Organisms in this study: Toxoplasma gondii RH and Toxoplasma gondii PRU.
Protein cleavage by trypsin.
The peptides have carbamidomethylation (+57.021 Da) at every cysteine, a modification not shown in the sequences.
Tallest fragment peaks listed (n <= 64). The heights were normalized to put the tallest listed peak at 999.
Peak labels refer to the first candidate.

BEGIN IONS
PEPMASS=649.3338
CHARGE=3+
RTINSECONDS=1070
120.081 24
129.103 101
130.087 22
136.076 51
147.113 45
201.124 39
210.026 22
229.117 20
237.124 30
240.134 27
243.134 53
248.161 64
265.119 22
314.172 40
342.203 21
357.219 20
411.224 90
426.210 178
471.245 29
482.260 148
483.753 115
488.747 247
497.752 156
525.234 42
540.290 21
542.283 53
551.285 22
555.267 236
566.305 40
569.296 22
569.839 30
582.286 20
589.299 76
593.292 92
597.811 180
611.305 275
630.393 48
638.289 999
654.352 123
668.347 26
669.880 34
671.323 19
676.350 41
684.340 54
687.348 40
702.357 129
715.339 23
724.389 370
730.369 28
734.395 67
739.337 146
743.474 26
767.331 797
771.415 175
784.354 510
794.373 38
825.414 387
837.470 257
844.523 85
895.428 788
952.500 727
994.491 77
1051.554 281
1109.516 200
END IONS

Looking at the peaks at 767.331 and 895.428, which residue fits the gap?
Spacing 128.097 -> lysine (K), residue mass 128.095.

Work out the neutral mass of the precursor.
The neutral mass is 1944.980 Da, from (m/z − 1.00728) × 3.

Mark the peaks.
- 129.103: y1-H2O
- 130.087: y1-NH3
- 136.076: immonium Y
- 147.113: y1
- 201.124: internal DL-CO
- 229.117: internal DL
- 237.124: internal YT-CO
- 243.134: internal IE
- 248.161: y2
- 265.119: internal YT
- 314.172: internal IEA
- 342.203: internal DLI
- 411.224: y3
- 426.210: b4
- 471.245: internal DLIE
- 482.260: y4
- 488.747: b9-H2O 2+
- 497.752: b9 2+
- 555.267: b10 2+
- 569.296: internal PDEKV
- 593.292: y5-H2O
- 611.305: y5
- 638.289: b6
- 668.347: b12 2+
- 724.389: y6
- 739.337: a7
- 767.331: b7
- 837.470: y7
- 895.428: b8
- 952.500: y8
- 994.491: b9
- 1109.516: b10

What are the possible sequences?
[-17.0265]-QTGRPDEKVDLIEAYTK
Confidence: confident
Not ruled out: -

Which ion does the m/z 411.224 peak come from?
m/z 411.224 is identified as y3, representing the last 3 residues (YTK), charge 1+.

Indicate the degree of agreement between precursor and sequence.
m/z (calc) = 649.3337; error = +0.2 ppm.